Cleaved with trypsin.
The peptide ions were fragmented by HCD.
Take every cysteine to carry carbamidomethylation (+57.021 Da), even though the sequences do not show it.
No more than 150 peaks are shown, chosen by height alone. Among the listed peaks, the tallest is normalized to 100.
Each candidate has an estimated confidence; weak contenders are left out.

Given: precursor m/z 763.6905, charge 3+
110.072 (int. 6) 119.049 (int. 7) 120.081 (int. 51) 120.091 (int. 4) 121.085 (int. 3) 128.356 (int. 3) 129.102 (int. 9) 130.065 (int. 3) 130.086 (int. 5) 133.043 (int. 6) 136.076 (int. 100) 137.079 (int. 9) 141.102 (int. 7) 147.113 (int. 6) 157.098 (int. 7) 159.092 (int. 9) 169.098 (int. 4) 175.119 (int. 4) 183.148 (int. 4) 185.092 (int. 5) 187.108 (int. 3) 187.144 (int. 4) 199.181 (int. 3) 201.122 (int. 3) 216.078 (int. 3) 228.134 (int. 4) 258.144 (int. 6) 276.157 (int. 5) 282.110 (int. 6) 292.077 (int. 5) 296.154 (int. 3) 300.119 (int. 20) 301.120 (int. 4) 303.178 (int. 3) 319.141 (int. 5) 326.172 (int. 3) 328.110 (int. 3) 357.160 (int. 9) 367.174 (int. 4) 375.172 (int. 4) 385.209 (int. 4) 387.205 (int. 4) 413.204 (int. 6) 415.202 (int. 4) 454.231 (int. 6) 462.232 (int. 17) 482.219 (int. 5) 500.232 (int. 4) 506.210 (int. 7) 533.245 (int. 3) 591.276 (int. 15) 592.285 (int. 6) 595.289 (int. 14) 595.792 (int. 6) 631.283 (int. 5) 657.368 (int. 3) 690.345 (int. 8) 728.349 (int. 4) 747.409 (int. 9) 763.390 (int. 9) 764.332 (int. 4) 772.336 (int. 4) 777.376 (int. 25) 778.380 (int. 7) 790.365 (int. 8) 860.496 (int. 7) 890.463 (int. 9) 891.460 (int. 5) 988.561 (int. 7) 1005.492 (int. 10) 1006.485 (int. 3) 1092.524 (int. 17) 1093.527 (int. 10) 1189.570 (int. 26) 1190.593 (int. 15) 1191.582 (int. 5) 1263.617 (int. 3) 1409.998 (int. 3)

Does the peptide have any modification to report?
No, none.

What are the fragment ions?
y1 +K at 147.11, y2 +E at 276.16, y3 +W at 462.23, y4 +E at 591.28, y5 +V at 690.35, y6 +S at 777.38, y7 +I at 890.46, y8 +D at 1005.49, y9 +S at 1092.52, y10 +P at 1189.57, y10^2 at 595.29, b3 +LTC at 375.17, b4 +M at 506.21, b7 +ING at 790.37, y1-H2O at 129.10, y1-NH3 at 130.09, y2-H2O at 258.14, b3-H2O at 357.16, b7-H2O at 772.34, a2 at 187.14, int PS-CO at 157.10, int SV-H2O at 169.10, int PS at 185.09, int SV at 187.11, int IS at 201.12, int IN at 228.13, int PSD-H2O at 282.11, int CM at 292.08, int PSD at 300.12, int NGF at 319.14, int PSDI at 413.20, int PSDIS at 500.23, imm F at 120.08, imm C(cam) at 133.04, imm Y at 136.08, imm W at 159.09, imm F M+1 at 121.09, imm Y M+1 at 137.08, int PSD M+1 at 301.12, y4 M+1 at 592.29, y10^2 M+1 at 595.79, y6 M+1 at 778.38, y7 M+1 at 891.46, y9 M+1 at 1093.53

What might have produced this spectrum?
LTCMINGFYPSDISVEWEK
Confidence in the match: very high, 99%
Other contenders: none

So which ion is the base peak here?
m/z: 136.076 | Ion: imm Y | Description: the immonium ion of tyrosine